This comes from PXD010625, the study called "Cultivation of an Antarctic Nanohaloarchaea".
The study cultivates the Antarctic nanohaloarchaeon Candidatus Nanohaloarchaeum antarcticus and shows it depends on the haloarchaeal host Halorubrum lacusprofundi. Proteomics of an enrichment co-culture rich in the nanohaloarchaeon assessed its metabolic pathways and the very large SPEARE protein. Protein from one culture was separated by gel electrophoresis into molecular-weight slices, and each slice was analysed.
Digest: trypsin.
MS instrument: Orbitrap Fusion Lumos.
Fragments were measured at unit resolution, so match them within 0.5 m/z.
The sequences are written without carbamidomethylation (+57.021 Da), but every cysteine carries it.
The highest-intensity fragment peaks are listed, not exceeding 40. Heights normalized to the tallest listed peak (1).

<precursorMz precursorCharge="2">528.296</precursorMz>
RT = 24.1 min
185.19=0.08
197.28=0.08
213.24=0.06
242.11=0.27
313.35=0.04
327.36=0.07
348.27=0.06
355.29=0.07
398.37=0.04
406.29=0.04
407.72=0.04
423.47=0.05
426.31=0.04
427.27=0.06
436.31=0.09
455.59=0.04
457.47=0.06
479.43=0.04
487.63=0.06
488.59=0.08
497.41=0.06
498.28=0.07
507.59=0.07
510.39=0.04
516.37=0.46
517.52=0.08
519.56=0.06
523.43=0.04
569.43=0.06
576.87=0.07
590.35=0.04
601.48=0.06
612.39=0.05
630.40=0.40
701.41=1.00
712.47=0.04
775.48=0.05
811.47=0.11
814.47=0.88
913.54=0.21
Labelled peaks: {"242.11": "b3", "327.36": "a4", "348.27": "y4", "355.29": "b4", "398.37": "a5", "426.31": "b5", "457.47": "y10^2", "498.28": "y6-H2O", "516.37": "y6", "517.52": "y6+i", "523.43": "b6-NH3", "612.39": "y7-H2O", "630.40": "y7", "701.41": "y8", "814.47": "y9", "913.54": "y10"}
Interpretation: AAVLANPAGSGK
P(correct): 0.99
Mods: none | Calculated mass: 1054.5771 Da | Share of listed intensity explained: 73% | Bonds covered: 6 of 11 | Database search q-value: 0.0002 | Precursor neutral mass: 1054.577 Da | Order taken from the database: P7-A8, G9-K12